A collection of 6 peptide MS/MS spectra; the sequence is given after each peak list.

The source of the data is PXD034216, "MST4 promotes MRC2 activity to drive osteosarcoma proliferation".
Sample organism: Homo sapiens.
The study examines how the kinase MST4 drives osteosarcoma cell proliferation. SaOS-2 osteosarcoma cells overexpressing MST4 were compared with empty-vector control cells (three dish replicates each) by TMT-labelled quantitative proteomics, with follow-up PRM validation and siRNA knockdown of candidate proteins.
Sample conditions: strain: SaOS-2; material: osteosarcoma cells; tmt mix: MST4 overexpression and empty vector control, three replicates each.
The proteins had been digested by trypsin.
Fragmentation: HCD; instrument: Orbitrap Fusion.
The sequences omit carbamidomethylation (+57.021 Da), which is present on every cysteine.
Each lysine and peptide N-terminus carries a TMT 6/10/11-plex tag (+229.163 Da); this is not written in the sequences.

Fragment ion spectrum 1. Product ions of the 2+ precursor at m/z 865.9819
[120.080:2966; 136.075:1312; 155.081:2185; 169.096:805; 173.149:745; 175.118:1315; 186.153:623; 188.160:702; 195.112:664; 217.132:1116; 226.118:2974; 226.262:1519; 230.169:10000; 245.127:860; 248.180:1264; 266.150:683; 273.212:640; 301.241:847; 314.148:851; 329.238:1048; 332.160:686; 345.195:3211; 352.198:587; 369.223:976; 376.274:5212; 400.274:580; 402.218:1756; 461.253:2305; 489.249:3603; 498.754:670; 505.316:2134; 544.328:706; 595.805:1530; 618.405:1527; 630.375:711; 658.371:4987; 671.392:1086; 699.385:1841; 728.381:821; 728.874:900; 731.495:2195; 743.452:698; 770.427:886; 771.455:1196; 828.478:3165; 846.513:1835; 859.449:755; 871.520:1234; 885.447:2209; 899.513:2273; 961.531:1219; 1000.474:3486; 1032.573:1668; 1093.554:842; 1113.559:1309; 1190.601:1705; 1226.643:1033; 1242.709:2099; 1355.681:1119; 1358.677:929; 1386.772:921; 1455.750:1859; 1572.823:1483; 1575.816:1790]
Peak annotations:
y1 376.274
y2 505.316
y3 618.405
y5 846.513
y6 961.531
y7 1032.573
y9 1242.709
y11 1386.772
b1 345.195
b2 402.218
b3 489.249
b5 699.385
b6 770.427
b7 885.447
b8 1000.474
b9 1113.559
b10 1226.643
b11 1355.681
a3 461.253
a5 671.392
tag ion 230.169
Peptide call: DGSPIADDLLEK
Chance of being right: 99%
Monoisotopic mass: 1729.9504 Da
Matched intensity: 47%
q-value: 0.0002
Species: Homo sapiens
Neutral mass: 1729.949 Da
Stretches of unproven order: P4-I5

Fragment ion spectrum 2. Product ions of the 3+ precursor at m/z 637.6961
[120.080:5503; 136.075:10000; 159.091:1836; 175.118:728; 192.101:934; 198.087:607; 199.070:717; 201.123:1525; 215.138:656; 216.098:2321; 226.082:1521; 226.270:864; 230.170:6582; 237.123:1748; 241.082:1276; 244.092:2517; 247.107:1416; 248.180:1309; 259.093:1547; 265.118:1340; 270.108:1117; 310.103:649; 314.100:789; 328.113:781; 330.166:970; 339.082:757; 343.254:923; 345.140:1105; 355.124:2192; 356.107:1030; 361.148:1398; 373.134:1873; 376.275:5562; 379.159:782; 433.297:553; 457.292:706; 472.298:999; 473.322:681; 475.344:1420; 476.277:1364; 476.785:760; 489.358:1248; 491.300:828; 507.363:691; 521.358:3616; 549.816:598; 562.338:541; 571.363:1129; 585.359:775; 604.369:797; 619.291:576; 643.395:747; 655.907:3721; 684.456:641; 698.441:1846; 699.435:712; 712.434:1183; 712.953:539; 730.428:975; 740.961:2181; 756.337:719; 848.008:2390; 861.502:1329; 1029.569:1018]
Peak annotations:
y1 376.275
y2 491.300
y3 562.338
b4 585.359
b5 698.441
b6 861.502
F immonium 120.080
Y immonium 136.075
tag ion 230.170
Peptide call: QLGGLYINFNADK
Chance of being right: 95%
Monoisotopic mass: 1910.0667 Da
Matched intensity: 33%
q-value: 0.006
Species: Homo sapiens
Neutral mass: 1910.066 Da
Stretches of unproven order: Q1-G4, I7-N10

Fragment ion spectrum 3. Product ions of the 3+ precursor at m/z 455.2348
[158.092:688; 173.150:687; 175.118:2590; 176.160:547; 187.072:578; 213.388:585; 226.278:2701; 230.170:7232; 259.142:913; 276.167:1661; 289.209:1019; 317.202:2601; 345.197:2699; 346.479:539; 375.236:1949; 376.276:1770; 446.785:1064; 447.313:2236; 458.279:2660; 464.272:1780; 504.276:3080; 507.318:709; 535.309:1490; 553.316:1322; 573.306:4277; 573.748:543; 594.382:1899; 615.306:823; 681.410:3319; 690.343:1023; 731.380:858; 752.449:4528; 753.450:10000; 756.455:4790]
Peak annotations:
y1 175.118
y2 276.167
y3 375.236
y4 504.276
y6 690.343
b1 345.197
b2 458.279
b3 573.306
b5 731.380
y1-NH3 158.092
y2-NH3 259.142
y5-H2O 615.306
a1 317.202
tag ion 230.170
Peptide call: DLDTGEEVTR
Chance of being right: 99%
Monoisotopic mass: 1362.6830 Da
Matched intensity: 44%
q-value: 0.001
Species: Homo sapiens
Neutral mass: 1362.683 Da
Stretches of unproven order: none

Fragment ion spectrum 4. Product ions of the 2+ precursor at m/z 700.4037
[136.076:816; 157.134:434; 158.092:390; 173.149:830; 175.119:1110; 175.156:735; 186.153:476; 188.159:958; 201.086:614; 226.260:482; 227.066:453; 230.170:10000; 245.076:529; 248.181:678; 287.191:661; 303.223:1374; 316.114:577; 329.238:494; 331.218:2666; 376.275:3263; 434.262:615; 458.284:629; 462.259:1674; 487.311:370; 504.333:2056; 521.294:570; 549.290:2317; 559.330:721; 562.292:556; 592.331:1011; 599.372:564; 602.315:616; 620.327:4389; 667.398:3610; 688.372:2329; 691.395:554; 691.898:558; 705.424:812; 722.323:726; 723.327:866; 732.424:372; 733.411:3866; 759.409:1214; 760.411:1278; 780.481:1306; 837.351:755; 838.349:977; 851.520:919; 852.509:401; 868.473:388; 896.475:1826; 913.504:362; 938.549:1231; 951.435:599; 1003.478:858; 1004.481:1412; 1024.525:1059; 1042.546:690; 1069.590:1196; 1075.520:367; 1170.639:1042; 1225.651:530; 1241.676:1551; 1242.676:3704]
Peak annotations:
y1 376.275
y2 504.333
y3 667.398
y4 780.481
y5 851.520
y6 938.549
y7 1069.590
b1 331.218
b2 462.259
b3 549.290
b4 620.327
b5 733.411
b6 896.475
b7 1024.525
y2-NH3 487.311
b4-H2O 602.315
a1 303.223
a2 434.262
a3 521.294
a4 592.331
parent-H2O++ 691.395
Y immonium 136.076
tag ion 230.170
parent-H2O++ M+1 691.898
Peptide call: TMSAIYQK
Chance of being right: 99%
Monoisotopic mass: 1398.7947 Da
Matched intensity: 59%
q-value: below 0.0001
Neutral mass: 1398.793 Da
Stretches of unproven order: none

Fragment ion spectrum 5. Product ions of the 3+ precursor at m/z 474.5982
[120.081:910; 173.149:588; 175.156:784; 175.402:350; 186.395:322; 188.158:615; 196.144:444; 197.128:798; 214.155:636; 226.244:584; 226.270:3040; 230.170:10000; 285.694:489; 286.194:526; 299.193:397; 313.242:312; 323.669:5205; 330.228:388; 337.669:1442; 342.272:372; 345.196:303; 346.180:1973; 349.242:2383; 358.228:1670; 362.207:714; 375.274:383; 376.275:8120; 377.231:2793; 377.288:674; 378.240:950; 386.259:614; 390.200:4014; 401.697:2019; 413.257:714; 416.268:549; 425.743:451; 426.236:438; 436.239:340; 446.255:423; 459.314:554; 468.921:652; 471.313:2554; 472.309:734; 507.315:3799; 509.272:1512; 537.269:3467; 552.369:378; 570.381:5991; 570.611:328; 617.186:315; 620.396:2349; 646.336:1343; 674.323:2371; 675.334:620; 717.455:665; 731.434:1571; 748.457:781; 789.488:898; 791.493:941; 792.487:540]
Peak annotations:
y1 376.275
y2 507.315
y3 620.396
y4 748.457
b1 390.200
b2 537.269
b3 674.323
b3++ 337.669
b4++ 401.697
y4-NH3 731.434
a1 362.207
a2 509.272
a3 646.336
parent-NH3+++ 468.921
F immonium 120.081
tag ion 230.170
Peptide call: CFHQLMK
Chance of being right: 99%
Monoisotopic mass: 1420.7725 Da
Matched intensity: 50%
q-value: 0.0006
Species: Homo sapiens
Neutral mass: 1420.773 Da
Stretches of unproven order: none

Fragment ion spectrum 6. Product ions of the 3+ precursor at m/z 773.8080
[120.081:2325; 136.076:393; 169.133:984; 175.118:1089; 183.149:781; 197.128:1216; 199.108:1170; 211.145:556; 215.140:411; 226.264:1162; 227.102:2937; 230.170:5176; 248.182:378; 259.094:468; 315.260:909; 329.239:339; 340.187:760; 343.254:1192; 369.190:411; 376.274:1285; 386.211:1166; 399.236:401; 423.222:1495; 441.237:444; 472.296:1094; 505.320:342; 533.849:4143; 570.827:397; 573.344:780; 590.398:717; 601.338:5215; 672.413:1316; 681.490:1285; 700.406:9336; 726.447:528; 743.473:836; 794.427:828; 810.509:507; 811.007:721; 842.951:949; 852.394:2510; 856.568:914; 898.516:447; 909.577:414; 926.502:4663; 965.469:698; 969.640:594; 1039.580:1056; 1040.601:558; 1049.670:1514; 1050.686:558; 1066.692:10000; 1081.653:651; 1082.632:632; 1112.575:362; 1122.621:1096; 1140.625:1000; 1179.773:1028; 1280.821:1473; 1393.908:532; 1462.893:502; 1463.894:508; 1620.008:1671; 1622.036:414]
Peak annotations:
y1 175.118
y3 386.211
y4 743.473
y6 969.640
y7 1066.692
y7++ 533.849
y8 1179.773
y8++ 590.398
y9 1280.821
y10 1393.908
y12 1620.008
y12++ 810.509
b1 343.254
b2 472.296
b3 601.338
b4 700.406
b6 926.502
b7 1039.580
b8 1140.625
y3-NH3 369.190
y4-NH3 726.447
y7-NH3 1049.670
b8-H2O 1122.621
a1 315.260
a3 573.344
a4 672.413
VP-CO internal 169.133
LP-CO internal 183.149
VP internal 197.128
PE-CO internal 199.108
LP internal 211.145
LT internal 215.140
PE internal 227.102
EE internal 259.094
PEL internal 340.187
tag ion 230.170
y12++ M+1 811.007
Peptide call: IEEVPELTLPIIKPNR
Chance of being right: 99%
Monoisotopic mass: 2318.3979 Da
Matched intensity: 77%
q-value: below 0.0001
Species: Homo sapiens
Neutral mass: 2318.402 Da
Stretches of unproven order: P5-E6, P14-N15